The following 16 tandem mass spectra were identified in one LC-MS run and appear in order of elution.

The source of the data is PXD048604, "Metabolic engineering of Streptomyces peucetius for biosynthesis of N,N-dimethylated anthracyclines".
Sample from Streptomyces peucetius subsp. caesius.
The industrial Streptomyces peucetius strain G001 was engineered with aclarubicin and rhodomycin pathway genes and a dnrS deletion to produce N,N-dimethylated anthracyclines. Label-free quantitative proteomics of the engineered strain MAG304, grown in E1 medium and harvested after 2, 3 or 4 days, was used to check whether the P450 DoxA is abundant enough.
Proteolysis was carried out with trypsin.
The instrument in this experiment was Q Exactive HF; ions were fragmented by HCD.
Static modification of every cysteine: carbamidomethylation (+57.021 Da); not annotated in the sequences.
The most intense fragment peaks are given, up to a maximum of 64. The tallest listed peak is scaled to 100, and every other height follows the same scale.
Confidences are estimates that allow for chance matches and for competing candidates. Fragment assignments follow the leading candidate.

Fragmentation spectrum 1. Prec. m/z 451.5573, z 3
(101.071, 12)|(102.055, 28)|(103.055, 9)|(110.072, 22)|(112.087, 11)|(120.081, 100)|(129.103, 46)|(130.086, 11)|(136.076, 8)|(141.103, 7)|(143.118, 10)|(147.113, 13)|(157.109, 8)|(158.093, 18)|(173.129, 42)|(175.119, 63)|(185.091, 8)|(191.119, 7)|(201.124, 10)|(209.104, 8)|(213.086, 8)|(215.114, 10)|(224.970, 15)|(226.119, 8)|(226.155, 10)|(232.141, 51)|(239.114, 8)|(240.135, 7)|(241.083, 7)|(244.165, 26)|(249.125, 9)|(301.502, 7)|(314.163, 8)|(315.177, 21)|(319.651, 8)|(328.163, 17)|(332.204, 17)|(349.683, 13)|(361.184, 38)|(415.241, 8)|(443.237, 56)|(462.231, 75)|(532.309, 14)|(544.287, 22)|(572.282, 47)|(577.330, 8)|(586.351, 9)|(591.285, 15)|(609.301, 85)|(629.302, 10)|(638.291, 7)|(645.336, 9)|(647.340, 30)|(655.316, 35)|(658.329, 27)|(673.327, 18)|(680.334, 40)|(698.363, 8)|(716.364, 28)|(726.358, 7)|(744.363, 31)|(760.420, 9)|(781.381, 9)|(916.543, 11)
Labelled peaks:
175.119,y1 +R
232.141,y2 +G
361.184,y3 +E
462.231,y4 +T
609.301,y5 +F
680.334,y6 +A
781.381,y7 +T
315.177,b3 +RTG
158.093,b3(2+)
443.237,b4 +Q
572.282,b5 +E
673.327,b6 +T
744.363,b7 +A
157.109,y1-H2O
215.114,y2-NH3
591.285,y5-H2O
655.316,b6-H2O
328.163,b6-H2O(2+)
726.358,b7-H2O
415.241,a4
544.287,a5
645.336,a6
249.125,FT internal
101.071,immonium Q
102.055,immonium E
112.087,immonium R-NH3
120.081,immonium F
What it could be:
- RTGQETAFTEGR | 99%
PTMs: none

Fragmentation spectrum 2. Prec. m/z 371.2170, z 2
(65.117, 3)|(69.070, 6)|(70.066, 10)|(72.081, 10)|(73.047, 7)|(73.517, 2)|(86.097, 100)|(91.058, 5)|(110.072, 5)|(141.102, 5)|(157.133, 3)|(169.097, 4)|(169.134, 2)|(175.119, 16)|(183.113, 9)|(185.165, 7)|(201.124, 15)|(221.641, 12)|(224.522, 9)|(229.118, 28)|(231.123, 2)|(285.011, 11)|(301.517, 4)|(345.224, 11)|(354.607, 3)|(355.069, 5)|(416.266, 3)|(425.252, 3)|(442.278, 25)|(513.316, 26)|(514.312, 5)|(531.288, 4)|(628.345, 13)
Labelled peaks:
175.119,y1 +R
345.224,y3 +AV
442.278,y4 +P
221.641,y4(2+)
513.316,y5 +A
628.345,y6 +D
229.118,b2 +ID
425.252,y4-NH3
201.124,a2
141.102,AP-CO internal
169.097,AP internal
70.066,immonium P
72.081,immonium V
86.097,immonium L/I
What it could be:
- IDAPAVR | 95%
PTMs: none

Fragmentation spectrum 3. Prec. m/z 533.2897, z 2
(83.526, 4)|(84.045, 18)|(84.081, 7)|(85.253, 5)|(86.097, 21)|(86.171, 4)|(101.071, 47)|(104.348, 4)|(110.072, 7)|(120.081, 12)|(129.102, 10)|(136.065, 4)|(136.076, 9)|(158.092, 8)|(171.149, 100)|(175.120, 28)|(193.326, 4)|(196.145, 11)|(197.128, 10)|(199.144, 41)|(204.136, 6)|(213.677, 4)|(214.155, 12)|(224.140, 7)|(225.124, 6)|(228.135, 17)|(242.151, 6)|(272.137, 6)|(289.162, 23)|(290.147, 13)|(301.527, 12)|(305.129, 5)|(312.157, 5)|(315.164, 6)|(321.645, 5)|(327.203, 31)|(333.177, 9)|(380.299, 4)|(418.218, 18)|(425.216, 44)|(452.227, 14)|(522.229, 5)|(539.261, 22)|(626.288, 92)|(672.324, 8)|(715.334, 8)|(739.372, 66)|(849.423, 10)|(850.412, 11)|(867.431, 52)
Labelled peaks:
175.120,y1 +R
289.162,y3 +GG
452.227,y4 +Y
539.261,y5 +S
626.288,y6 +S
739.372,y7 +L
867.431,y8 +Q
199.144,b2 +VV
327.203,b3 +Q
158.092,y1-NH3
272.137,y3-NH3
522.229,y5-NH3
849.423,y8-H2O
850.412,y8-NH3
425.216,y8-H2O(2+)
171.149,a2
214.155,QL-CO internal
228.135,VQ internal
242.151,QL internal
84.045,immonium Q-NH3
86.097,immonium L/I
101.071,immonium Q
136.076,immonium Y
What it could be:
- VVQLSSYGGR | 99%
PTMs: none

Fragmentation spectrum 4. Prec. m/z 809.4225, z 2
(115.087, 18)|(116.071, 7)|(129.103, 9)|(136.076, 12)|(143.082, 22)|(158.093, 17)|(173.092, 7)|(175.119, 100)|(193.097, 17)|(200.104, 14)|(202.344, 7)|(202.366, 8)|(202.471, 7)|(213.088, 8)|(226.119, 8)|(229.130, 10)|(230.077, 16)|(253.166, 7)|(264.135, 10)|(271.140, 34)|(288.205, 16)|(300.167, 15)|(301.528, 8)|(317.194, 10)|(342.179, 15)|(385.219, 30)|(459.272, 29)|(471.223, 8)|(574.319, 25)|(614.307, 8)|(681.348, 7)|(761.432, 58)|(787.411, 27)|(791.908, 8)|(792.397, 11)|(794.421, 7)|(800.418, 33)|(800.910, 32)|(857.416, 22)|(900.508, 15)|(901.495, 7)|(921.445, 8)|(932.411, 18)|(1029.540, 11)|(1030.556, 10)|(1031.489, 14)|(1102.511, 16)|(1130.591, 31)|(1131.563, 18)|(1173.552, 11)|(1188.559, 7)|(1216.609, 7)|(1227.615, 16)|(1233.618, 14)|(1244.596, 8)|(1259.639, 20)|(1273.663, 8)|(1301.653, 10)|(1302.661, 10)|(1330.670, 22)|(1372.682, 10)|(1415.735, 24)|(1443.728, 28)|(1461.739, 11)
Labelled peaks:
175.119,y1 +R
317.194,y3 +AA
761.432,y7
459.272,y8(2+) +R
574.319,y10(2+) +TE
143.082,b2 +AA
271.140,b3 +Q
342.179,b4 +A
471.223,b5 +E
857.416,b8 +TER
1188.559,b11 +PSF
1301.653,b12 +I
1372.682,b13 +A
1443.728,b14 +A
158.093,y1-NH3
229.130,y2-NH3
300.167,y3-NH3
900.508,y8-NH3
1029.540,y9-NH3
1130.591,y10-NH3
1259.639,y11-NH3
1330.670,y12-NH3
115.087,a2
1273.663,a12
1415.735,a14
800.418,precursor-H2O(2+)
800.910,precursor-NH3(2+)
200.104,AQ internal
1302.661,b12 isotope
What it could be:
- AAQAETERPSFIAAR | 99%
PTMs: none

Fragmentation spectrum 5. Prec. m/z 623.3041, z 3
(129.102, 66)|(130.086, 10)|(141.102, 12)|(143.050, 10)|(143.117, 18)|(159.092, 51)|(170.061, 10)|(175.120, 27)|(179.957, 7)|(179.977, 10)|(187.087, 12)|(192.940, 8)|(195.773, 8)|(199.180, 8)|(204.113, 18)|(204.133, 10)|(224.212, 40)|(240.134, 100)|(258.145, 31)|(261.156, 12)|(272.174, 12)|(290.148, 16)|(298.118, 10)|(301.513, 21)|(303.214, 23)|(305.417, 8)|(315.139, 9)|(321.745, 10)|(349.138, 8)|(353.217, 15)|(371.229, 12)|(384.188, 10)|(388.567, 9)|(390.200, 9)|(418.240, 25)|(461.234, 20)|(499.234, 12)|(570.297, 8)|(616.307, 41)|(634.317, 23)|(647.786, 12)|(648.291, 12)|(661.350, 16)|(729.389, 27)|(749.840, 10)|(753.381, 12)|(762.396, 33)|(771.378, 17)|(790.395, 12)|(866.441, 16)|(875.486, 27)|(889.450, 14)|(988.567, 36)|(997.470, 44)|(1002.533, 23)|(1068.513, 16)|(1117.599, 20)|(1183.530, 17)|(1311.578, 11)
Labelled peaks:
303.214,y2 +RK
418.240,y3 +D
634.317,y5 +TD
771.378,y6 +H
997.470,y8 +PE
499.234,y8(2+)
1068.513,y9 +A
1183.530,y10 +D
258.145,b3 +GSL
371.229,b4 +L
129.102,y1-H2O
130.086,y1-NH3
616.307,y5-H2O
647.786,y11-NH3(2+)
240.134,b3-H2O
353.217,b4-H2O
159.092,immonium W
648.291,y11-NH3(2+) isotope
What it could be:
- GSLLWQDAPEHTDDRK | 99%
PTMs: none
Likely interfering peptide: KELLTSIAEGGK, 2+, precursor 623.36. Ions: y2 204.133, y3 261.156, y4 390.200, y5 461.234, y7 661.350, y8 762.396, y9 875.486, y10 988.567

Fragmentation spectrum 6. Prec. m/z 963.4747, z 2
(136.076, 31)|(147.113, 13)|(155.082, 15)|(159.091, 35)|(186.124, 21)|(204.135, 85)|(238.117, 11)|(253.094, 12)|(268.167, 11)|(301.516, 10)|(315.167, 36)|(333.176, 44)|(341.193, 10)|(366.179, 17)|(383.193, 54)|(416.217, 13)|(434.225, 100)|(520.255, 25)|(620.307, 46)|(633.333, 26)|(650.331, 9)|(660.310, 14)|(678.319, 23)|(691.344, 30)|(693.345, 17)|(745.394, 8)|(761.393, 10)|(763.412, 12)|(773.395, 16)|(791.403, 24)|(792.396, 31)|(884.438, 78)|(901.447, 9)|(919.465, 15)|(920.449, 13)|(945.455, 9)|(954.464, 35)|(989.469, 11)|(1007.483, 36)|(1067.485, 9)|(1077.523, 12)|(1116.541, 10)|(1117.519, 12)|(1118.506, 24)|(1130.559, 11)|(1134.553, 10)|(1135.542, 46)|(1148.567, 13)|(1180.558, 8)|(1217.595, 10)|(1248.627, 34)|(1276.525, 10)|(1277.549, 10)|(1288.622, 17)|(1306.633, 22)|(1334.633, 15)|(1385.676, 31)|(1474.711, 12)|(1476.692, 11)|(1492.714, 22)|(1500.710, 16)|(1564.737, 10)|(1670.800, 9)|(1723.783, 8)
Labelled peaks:
147.113,y1 +K
204.135,y2 +G
333.176,y3 +E
434.225,y4 +T
620.307,y5 +W
691.344,y6 +A
792.396,y7 +T
920.449,y8 +Q
1007.483,y9 +S
1135.542,y10 +Q
1248.627,y11 +I
1385.676,y12 +H
693.345,y12(2+)
1500.710,y13 +D
1670.800,y15 +GL
884.438,y16(2+) +P
678.319,b7
791.403,b8 +I
919.465,b9 +Q
1134.553,b11 +SQ
1306.633,b13 +TA
1492.714,b14 +W
186.124,y2-H2O
315.167,y3-H2O
416.217,y4-H2O
1118.506,y10-NH3
238.117,b3-H2O
660.310,b7-H2O
773.395,b8-H2O
901.447,b9-H2O
989.469,b10-NH3
1116.541,b11-H2O
1117.519,b11-NH3
1217.595,b12-H2O
1288.622,b13-H2O
1474.711,b14-H2O
650.331,a7
763.412,a8
954.464,precursor-H2O(2+)
155.082,PG internal
253.094,DH internal
268.167,PGL internal
366.179,LDH internal
383.193,PGLD internal
520.255,PGLDH internal
633.333,PGLDHI internal
159.091,immonium W
What it could be:
- GTPGLDHIQSQTAWTEGK | 99%
PTMs: none

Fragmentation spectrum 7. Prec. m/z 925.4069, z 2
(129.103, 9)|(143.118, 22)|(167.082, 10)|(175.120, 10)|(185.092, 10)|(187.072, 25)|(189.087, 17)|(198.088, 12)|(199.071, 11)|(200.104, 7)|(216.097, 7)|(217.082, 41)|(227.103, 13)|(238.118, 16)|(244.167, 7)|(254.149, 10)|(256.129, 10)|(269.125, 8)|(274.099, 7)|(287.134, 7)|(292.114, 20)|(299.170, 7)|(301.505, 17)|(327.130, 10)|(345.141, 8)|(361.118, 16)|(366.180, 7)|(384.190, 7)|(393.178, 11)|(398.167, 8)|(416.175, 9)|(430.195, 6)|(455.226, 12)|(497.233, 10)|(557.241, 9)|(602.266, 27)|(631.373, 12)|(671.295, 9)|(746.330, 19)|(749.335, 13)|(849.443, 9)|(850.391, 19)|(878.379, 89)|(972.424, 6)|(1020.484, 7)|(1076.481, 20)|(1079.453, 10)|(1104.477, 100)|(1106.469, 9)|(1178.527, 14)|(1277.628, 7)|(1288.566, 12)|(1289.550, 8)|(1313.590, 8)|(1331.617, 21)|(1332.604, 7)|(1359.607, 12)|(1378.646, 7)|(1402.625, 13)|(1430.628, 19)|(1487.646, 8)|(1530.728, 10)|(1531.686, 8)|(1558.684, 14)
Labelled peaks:
292.114,y3 +SEG
746.330,y9
972.424,y11 +PE
602.266,b5
749.335,b6 +F
878.379,b7 +E
1104.477,b9 +PE
1288.566,b11 +PS
1359.607,b12 +A
1430.628,b13 +A
1487.646,b14 +G
1558.684,b15 +A
187.072,y2-H2O
274.099,y3-H2O
345.141,y4-H2O
671.295,b12-H2O(2+)
1076.481,a9
167.082,PS-H2O internal
185.092,PS internal
189.087,SE-CO internal
198.088,GAS-H2O internal
199.071,SE-H2O internal
200.104,AAG internal
216.097,GAS internal
217.082,SE internal
227.103,EP internal
238.118,PSA-H2O internal
256.129,PSA internal
287.134,SAAG internal
384.190,PSAAG internal
455.226,PSAAGA internal
What it could be:
- RGSWDFEPEPSAAGASEG | 99%
PTMs: none

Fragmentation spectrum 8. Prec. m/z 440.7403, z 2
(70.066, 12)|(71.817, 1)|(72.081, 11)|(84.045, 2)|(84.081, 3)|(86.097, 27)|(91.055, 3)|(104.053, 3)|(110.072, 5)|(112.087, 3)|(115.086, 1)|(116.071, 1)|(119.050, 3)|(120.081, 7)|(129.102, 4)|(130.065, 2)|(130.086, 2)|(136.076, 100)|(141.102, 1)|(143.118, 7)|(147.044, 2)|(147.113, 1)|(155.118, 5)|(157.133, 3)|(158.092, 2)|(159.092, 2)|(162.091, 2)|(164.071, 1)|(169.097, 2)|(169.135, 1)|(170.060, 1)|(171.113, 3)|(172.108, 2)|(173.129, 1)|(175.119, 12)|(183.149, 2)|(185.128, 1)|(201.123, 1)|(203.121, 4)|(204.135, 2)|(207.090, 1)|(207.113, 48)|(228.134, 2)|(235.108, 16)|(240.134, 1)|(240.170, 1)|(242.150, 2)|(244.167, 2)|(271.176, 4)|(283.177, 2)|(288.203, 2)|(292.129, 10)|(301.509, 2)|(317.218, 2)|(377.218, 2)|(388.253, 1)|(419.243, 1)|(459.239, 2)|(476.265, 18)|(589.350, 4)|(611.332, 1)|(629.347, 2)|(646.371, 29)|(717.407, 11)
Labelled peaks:
175.119,y1 +R
288.203,y2 +L
419.243,y3 +M
476.265,y4 +G
589.350,y5 +L
646.371,y6 +G
717.407,y7 +A
235.108,b2 +YA
292.129,b3 +G
158.092,y1-NH3
271.176,y2-NH3
459.239,y4-NH3
629.347,y6-NH3
207.113,a2
143.118,GL-CO internal
171.113,GL internal
228.134,GLG internal
242.150,AGL internal
86.097,immonium L/I
104.053,immonium M
112.087,immonium R-NH3
136.076,immonium Y
What it could be:
- YAGLGMLR | 99%
PTMs: none

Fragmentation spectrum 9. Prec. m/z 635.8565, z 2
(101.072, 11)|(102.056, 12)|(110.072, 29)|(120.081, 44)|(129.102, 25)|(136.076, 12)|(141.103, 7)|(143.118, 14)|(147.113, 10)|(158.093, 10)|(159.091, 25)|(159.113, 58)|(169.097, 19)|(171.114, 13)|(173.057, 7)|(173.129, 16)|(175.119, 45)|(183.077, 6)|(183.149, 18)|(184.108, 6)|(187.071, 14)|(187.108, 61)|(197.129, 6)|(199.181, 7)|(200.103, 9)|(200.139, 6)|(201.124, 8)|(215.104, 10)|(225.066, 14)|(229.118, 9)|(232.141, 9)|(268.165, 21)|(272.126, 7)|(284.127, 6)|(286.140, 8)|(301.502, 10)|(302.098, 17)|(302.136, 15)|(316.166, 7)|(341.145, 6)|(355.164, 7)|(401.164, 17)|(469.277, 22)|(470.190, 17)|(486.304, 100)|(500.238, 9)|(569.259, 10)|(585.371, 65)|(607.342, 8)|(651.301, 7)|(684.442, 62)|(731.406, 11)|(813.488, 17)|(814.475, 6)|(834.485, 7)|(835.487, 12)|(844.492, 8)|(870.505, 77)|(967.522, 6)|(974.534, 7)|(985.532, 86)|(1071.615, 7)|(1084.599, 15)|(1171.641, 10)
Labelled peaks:
175.119,y1 +R
486.304,y4 +PLT
585.371,y5 +V
684.442,y6 +V
813.488,y7 +E
870.505,y8 +G
985.532,y9 +D
1084.599,y10 +V
1171.641,y11 +S
187.108,b2 +VS
158.093,y1-NH3
469.277,y4-NH3
967.522,y9-H2O
169.097,b2-H2O
268.165,b3-H2O
569.259,b6-H2O
159.113,a2
173.057,DG internal
187.071,GE internal
197.129,VP internal
201.124,EV-CO internal
215.104,VD internal
229.118,EV internal
272.126,VDG internal
284.127,SVD-H2O internal
286.140,GEV internal
302.098,DGE internal
302.136,SVD internal
401.164,VDGE internal
102.056,immonium E
What it could be:
- VSVDGEVVPLTR | 99%
PTMs: none

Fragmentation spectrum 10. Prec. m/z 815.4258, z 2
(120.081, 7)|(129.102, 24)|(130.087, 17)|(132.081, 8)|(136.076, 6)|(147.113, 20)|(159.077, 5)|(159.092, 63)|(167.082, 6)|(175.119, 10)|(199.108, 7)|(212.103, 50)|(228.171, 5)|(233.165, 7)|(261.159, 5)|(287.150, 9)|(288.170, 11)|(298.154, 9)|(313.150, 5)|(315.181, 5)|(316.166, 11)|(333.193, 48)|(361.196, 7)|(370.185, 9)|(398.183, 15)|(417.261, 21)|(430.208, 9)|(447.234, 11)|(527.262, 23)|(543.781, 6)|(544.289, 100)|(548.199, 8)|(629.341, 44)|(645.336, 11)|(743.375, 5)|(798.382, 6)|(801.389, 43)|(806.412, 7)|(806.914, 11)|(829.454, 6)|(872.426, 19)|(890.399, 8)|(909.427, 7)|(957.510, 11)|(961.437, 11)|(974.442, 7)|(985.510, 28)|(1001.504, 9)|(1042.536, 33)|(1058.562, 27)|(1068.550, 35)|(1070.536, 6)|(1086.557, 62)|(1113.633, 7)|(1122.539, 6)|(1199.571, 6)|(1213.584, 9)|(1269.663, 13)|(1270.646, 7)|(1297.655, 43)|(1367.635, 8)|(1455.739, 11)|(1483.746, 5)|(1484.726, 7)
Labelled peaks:
147.113,y1 +K
333.193,y2 +W
447.234,y3 +N
544.289,y4 +P
645.336,y5 +T
829.454,y7 +AL
1001.504,y9 +GD
1213.584,y11 +PD
261.159,b2 +IF
417.261,b3 +R
629.341,b5 +PD
801.389,b7 +GD
872.426,b8 +A
985.510,b9 +L
1086.557,b10 +T
543.781,b10(2+)
1297.655,b12 +PN
1483.746,b13 +W
129.102,y1-H2O
130.087,y1-NH3
315.181,y2-H2O
316.166,y2-NH3
430.208,y3-NH3
527.262,y4-NH3
1068.550,b10-H2O
233.165,a2
957.510,a9
1058.562,a10
1269.663,a12
1455.739,a13
806.412,precursor-H2O(2+)
806.914,precursor-NH3(2+)
199.108,TP internal
212.103,PN internal
313.150,TPN internal
398.183,PNW internal
120.081,immonium F
159.092,immonium W
What it could be:
- IFRPDGDALTPNWK | 99%
PTMs: none

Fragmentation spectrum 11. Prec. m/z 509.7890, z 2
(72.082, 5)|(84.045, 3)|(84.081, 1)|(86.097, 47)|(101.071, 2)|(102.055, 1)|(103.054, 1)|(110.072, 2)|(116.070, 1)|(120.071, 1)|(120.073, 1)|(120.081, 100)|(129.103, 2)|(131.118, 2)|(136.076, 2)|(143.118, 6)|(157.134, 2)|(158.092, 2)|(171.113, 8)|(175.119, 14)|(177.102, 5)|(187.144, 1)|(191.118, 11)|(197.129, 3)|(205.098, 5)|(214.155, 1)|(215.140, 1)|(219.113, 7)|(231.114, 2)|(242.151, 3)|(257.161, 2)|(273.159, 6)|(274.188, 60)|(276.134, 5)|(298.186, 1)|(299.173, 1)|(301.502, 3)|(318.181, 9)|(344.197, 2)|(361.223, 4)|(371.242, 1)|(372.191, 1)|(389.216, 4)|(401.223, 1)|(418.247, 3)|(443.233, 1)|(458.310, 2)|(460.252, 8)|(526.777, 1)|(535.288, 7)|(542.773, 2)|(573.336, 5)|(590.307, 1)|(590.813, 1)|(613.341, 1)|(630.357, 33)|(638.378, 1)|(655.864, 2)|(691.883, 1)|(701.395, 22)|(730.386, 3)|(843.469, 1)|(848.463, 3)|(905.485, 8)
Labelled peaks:
175.119,y1 +R
274.188,y2 +V
460.252,y4 +AD
573.336,y5 +I
701.395,y7 +AG
848.463,y8 +F
905.485,y9 +G
171.113,b2 +LG
318.181,b3 +F
389.216,b4 +A
630.357,b7 +GIA
158.092,y1-NH3
257.161,y2-NH3
372.191,y3-NH3
143.118,a2
361.223,a4
177.102,GF-CO internal
191.118,FA-CO internal
205.098,GF internal
219.113,FA internal
242.151,AGI internal
276.134,GFA internal
72.082,immonium V
86.097,immonium L/I
120.081,immonium F
What it could be:
- LGFAGIADVR | 99%
PTMs: none

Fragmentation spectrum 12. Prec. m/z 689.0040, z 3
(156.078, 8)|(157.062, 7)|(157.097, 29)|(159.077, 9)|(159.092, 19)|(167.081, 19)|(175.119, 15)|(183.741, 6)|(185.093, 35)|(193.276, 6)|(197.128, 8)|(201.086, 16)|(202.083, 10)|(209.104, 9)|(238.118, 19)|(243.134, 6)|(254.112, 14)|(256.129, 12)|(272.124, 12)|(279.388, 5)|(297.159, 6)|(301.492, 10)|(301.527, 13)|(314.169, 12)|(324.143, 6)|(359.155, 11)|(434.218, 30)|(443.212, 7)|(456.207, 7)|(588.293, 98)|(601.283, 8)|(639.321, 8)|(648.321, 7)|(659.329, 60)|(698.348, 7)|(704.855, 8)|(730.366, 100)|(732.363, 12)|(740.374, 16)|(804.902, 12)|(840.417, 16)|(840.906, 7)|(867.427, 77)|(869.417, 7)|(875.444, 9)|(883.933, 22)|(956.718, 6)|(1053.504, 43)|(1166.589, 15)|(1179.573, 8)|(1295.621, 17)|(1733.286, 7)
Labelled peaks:
175.119,y1 +R
434.218,y3 +CV
588.293,y5 +PG
659.329,y6 +A
730.366,y7 +A
867.427,y8 +H
1053.504,y9 +W
1166.589,y10 +L
1295.621,y11 +E
648.321,y11(2+)
704.855,y12(2+) +I
740.374,y13(2+) +A
804.902,y14(2+) +E
840.417,y15(2+) +A
883.933,y16(2+) +S
202.083,b3 +GGS
639.321,y11-H2O(2+)
157.097,SP-CO internal
159.077,SA internal
167.081,SP-H2O internal
185.093,SP internal
201.086,AE internal
209.104,HA internal
238.118,PSA-H2O internal
243.134,IE internal
254.112,SPS-H2O internal
256.129,PSA internal
272.124,SPS internal
314.169,EAI internal
324.143,WH internal
359.155,SAEA internal
443.212,EAIE internal
456.207,PSAEA internal
159.092,immonium W
What it could be:
- GGSPSAEAIELWHAAPGCVR | 99%
PTMs: only the fixed ones

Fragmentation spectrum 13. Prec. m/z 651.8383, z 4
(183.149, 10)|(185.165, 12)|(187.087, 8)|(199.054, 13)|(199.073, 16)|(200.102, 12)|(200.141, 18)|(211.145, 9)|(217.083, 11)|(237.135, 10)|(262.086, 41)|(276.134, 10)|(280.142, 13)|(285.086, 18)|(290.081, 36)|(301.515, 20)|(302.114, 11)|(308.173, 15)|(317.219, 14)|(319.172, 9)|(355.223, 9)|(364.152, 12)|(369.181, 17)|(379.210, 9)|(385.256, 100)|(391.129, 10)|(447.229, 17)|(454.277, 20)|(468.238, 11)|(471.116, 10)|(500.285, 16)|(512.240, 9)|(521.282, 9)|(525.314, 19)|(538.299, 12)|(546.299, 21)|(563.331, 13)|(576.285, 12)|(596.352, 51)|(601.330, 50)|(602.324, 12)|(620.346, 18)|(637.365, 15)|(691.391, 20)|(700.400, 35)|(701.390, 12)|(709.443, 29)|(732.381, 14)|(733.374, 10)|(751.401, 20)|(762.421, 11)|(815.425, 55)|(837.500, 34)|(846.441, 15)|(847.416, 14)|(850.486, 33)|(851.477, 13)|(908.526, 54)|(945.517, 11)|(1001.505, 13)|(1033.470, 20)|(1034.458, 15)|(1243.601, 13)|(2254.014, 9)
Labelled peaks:
317.219,y3 +VAK
454.277,y4 +H
525.314,y5 +A
596.352,y6 +A
709.443,y7 +L
355.223,y7(2+)
837.500,y9 +GA
908.526,y10 +A
700.400,y21(3+)
815.425,y24(3+) +ETD
290.081,b2 +CE
391.129,b3 +T
200.141,y2-H2O
262.086,a2
200.102,AGA internal
280.142,AAH internal
308.173,AHV internal
364.152,TDF internal
379.210,AAHV internal
What it could be:
- CETDFVAKGDKFQAVAGALAAHVAK | 90%
PTMs: only the fixed ones

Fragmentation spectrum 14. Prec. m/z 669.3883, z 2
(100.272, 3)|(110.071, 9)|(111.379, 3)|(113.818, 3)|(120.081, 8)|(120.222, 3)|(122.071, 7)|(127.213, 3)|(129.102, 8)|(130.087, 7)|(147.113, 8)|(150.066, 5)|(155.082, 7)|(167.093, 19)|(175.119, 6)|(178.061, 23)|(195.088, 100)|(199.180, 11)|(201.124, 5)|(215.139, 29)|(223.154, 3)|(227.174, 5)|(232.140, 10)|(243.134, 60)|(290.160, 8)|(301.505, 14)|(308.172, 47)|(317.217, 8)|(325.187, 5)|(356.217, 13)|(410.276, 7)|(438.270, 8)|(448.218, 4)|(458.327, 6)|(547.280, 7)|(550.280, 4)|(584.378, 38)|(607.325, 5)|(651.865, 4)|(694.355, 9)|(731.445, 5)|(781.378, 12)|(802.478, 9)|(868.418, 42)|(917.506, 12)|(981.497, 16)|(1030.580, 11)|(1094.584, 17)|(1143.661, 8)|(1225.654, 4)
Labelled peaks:
147.113,y1 +K
317.217,y3 +GL
584.378,y6 +PGL
731.445,y7 +F
802.478,y8 +A
917.506,y9 +D
1030.580,y10 +L
1143.661,y11 +L
195.088,b2 +GH
308.172,b3 +L
607.325,b6 +LDA
129.102,y1-H2O
130.087,y1-NH3
290.160,b3-H2O
167.093,a2
155.082,PG internal
199.180,LL-CO internal
227.174,LL internal
325.187,PGLG internal
438.270,PGLGL internal
110.071,immonium H
120.081,immonium F
What it could be:
- GHLLDAFPGLGLK | 90%
PTMs: none
Likely interfering peptide: LEILSSFVSEGR, 2+, precursor 668.86. Ions: y1 175.119, y2 232.140, b2 243.134, b3 356.217, y4 448.218, y5 547.280, y6 694.355, y7 781.378, y8 868.418, y9 981.497, y10 1094.584

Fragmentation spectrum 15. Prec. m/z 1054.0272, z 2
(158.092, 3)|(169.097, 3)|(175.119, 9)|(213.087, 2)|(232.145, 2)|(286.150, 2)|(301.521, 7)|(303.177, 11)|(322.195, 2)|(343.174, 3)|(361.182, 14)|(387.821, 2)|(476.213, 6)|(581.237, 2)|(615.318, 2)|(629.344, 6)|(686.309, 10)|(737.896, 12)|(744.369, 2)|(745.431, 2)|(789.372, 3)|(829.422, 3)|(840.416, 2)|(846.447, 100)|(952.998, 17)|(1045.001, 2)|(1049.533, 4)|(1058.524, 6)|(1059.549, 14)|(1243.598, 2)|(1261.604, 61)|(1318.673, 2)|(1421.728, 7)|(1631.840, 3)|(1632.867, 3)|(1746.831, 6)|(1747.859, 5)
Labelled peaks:
175.119,y1 +R
303.177,y3 +AG
846.447,y8
1058.524,y10 +PD
1318.673,y12 +FL
737.896,y13(2+) +R
952.998,y17(2+)
789.372,b7
1049.533,b9 +FL
1261.604,b11 +PD
158.092,y1-NH3
286.150,y3-NH3
829.422,y8-NH3
1243.598,b11-H2O
744.369,b13-H2O(2+)
213.087,PD internal
What it could be:
- SDLTTDRFLPDPFVAEAGR | 90%
PTMs: none

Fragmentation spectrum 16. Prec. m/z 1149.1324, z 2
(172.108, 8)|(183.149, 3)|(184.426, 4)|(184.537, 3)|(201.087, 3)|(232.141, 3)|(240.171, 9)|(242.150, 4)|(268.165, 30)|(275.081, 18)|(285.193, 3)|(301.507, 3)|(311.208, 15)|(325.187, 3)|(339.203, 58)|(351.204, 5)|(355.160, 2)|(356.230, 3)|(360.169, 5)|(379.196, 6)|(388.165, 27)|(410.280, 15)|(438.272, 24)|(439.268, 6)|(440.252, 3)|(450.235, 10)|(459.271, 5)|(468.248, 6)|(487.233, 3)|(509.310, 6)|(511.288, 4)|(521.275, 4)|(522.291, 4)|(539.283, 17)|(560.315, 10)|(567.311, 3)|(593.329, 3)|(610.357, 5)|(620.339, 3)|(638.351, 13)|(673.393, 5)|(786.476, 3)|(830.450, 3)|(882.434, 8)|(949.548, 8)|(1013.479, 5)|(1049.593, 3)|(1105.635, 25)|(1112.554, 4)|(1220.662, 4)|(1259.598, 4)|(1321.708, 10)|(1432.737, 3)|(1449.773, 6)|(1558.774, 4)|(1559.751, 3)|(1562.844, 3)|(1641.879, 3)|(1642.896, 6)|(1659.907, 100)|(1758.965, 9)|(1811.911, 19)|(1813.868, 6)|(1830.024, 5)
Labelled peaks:
232.141,y2 +GR
459.271,y5 +GGL
560.315,y6 +T
673.393,y7 +I
786.476,y8 +L
949.548,y9 +Y
1105.635,y11 +GV
1220.662,y12 +D
1321.708,y13 +T
1449.773,y14 +Q
1562.844,y15 +L
1659.907,y16 +P
830.450,y16(2+)
1758.965,y17 +V
1830.024,y18 +A
201.087,b2 +AE
355.160,b4 +PG
468.248,b5 +L
539.283,b6 +A
638.351,b7 +V
1432.737,y14-NH3
1641.879,y16-H2O
1642.896,y16-NH3
450.235,b5-H2O
521.275,b6-H2O
620.339,b7-H2O
440.252,a5
511.288,a6
610.357,a7
242.150,LQ internal
268.165,PGL internal
339.203,PLQ internal
438.272,VPLQ internal
What it could be:
- AEPGLAVPLQTDGVYLITGGLGR | 99%
PTMs: none